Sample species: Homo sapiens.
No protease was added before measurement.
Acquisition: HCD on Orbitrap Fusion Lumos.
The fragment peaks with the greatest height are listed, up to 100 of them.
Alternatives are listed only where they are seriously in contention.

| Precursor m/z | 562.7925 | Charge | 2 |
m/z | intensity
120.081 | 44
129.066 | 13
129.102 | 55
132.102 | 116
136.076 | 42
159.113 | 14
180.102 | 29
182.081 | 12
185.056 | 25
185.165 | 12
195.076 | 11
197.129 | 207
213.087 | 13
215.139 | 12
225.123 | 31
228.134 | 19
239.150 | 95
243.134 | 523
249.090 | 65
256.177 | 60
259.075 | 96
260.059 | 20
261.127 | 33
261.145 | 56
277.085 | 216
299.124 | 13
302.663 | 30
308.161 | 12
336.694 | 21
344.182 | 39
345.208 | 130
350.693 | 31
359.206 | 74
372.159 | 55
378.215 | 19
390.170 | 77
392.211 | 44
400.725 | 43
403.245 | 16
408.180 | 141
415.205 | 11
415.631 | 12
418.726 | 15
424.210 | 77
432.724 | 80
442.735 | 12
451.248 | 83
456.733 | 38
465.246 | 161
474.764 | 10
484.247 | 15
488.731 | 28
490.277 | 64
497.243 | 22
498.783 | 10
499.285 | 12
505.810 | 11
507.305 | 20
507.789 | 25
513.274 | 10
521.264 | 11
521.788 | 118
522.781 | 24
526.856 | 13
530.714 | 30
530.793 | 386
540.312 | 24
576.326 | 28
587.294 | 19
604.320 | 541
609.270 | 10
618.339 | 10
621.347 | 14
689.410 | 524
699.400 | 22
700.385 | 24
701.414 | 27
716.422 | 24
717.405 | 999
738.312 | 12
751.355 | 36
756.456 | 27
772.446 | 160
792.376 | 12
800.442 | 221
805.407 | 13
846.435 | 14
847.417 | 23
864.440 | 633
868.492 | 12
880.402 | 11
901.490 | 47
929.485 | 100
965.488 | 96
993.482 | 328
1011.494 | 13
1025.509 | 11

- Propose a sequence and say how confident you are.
  VRFSNIM(ox)EI, confident

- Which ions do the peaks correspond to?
  y1 132.102
y2 261.145
y3 408.180
y4 521.264
y8 1025.509
b2 256.177
b3 403.245
b4 490.277
b5 604.320
b5(2+) 302.663
b6 717.405
b6(2+) 359.206
b7 864.440
b7(2+) 432.724
b8 993.482
b8(2+) 497.243
y2-H2O 243.134
y3-CH4SO 344.182
y3-H2O 390.170
y7-CH4SO 805.407
b2-NH3 239.150
b5-NH3 587.294
b6-H2O 699.400
b6-NH3(2+) 350.693
b7-CH4SO 800.442
b7-H2O 846.435
b7-NH3 847.417
b7-NH3(2+) 424.210
b8-CH4SO 929.485
b8-NH3(2+) 488.731
a5 576.326
a6 689.410
a8 965.488
prec-CH4SO(2+) 530.793
internal NI 228.134
internal M(ox)E-CO 249.090
internal M(ox)E-H2O 259.075
internal IM(ox) 261.127
internal M(ox)E 277.085
imm. F 120.081

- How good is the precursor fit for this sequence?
  The deviation from the calculated m/z of 562.7921 is +0.8 ppm.

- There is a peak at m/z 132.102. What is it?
  That peak, m/z 132.102, is y1: the last residue (I), charge 1+.